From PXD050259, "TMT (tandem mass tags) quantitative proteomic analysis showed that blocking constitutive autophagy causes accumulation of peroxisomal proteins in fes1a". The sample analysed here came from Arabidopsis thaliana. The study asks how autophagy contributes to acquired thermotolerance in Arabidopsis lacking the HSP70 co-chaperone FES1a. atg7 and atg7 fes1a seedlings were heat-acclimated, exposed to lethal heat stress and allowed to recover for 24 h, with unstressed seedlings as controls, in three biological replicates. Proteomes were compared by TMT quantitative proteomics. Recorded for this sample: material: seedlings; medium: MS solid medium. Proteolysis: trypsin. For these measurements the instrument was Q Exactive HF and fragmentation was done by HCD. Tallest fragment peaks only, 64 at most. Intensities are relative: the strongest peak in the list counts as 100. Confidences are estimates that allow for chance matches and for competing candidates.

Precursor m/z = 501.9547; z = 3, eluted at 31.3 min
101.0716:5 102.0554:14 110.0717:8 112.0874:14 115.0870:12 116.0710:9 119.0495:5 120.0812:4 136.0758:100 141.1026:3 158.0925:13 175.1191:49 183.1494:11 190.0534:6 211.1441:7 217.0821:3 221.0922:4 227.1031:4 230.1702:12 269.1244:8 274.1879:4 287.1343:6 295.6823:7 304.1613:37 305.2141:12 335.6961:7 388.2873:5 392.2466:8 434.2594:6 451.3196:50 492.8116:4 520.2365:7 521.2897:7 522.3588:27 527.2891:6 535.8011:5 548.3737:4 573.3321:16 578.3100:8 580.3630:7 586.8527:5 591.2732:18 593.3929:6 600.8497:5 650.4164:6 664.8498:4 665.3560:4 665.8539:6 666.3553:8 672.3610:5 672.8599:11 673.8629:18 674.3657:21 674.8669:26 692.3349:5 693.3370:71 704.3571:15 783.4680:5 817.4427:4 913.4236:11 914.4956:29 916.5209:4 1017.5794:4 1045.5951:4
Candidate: [TMTpro]-ERPLLASEER
Match probability: 0.99
Elemental formula: C58[13C]7H111N17[15N]2O21; Monoisotopic mass: 1502.8377 Da; Bond coverage: 8 of 9; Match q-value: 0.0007; Observed mass: 1502.842 Da; Order not fixed by the main ion series: S7-E8
What each peak is:
101.0716 5 ?
102.0554 14 immonium E
110.0717 8 ?
112.0874 14 immonium R-NH3
115.0870 12 ?
116.0710 9 ?
119.0495 5 ?
120.0812 4 ?
136.0758 100 ?
141.1026 3 ?
158.0925 13 y1-NH3
175.1191 49 y1
183.1494 11 ?
190.0534 6 ?
211.1441 7 ?
217.0821 3 ?
221.0922 4 ?
227.1031 4 ?
230.1702 12 ?
269.1244 8 ?
274.1879 4 ?
287.1343 6 y2-NH3
295.6823 7 b2 2+
304.1613 37 y2
305.2141 12 tag ion
335.6961 7 b3-NH3 2+
388.2873 5 ?
392.2466 8 ?
434.2594 6 b1
451.3196 50 ?
492.8116 4 b6 2+
520.2365 7 y4
521.2897 7 ?
522.3588 27 ?
527.2891 6 y9-NH3 2+
535.8011 5 y9 2+
548.3737 4 ?
573.3321 16 b2-NH3
578.3100 8 ?
580.3630 7 ?
586.8527 5 ?
591.2732 18 y5
593.3929 6 ?
600.8497 5 b8 2+
650.4164 6 ?
664.8498 4 ?
665.3560 4 ?
665.8539 6 ?
666.3553 8 ?
672.3610 5 ?
672.8599 11 ?
673.8629 18 ?
674.3657 21 ?
674.8669 26 ?
692.3349 5 ?
693.3370 71 ?
704.3571 15 y6
783.4680 5 b4-NH3
817.4427 4 y7
913.4236 11 ?
914.4956 29 y8
916.5209 4 ?
1017.5794 4 ?
1045.5951 4 ?
Looks chimeric with: [TMTpro]-SEGDYGAAK[TMTpro]/3 at m/z 502.61, with y1 451.32, b2 521.29, y2 522.36, b3 578.31, y3 593.39, y4 650.42, b4 693.34, b6 913.42